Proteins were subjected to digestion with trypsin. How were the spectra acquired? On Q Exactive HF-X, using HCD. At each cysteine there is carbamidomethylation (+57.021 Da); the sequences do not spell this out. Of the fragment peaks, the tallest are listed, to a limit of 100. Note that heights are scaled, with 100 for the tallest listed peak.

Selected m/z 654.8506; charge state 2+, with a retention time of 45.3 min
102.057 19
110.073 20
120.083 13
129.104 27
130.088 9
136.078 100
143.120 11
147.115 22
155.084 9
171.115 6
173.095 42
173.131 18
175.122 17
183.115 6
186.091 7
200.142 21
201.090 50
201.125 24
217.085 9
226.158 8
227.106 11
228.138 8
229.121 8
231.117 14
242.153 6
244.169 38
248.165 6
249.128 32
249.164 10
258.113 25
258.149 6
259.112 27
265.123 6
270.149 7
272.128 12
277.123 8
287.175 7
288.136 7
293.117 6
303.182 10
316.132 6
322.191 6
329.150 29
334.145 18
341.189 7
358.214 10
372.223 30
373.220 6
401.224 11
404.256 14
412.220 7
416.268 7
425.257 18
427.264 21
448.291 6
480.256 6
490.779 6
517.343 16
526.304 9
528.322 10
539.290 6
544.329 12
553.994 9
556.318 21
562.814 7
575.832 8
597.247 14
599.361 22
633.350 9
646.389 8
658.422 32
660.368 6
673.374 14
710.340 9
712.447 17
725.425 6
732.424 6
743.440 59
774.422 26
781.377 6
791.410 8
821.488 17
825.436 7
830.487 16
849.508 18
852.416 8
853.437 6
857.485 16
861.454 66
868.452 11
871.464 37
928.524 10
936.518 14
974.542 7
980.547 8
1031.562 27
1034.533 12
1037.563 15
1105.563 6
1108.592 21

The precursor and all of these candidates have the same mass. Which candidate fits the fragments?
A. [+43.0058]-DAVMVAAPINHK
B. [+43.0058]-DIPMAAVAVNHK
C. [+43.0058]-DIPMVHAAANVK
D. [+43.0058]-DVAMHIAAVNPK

Candidate D.

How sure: 85%
Ions assigned: 147.115 = y_1; 244.169 = y_2; 358.214 = y_3; 528.322 = y_5; 599.361 = y_6; 712.447 = y_7; 849.508 = y_8; 425.257 = y_8²⁺; 980.547 = y_9; 490.779 = y_9²⁺; 575.832 = y_11²⁺; 258.113 = b_2; 329.150 = b_3; 597.247 = b_5; 710.340 = b_6; 781.377 = b_7; 852.416 = b_8; 129.104 = y_1-H2O; 130.088 = y_1-NH3; 226.158 = y_2-H2O; 341.189 = y_3-NH3; 242.153 = int(AAV); 322.191 = int(HIA); 110.073 = imm. H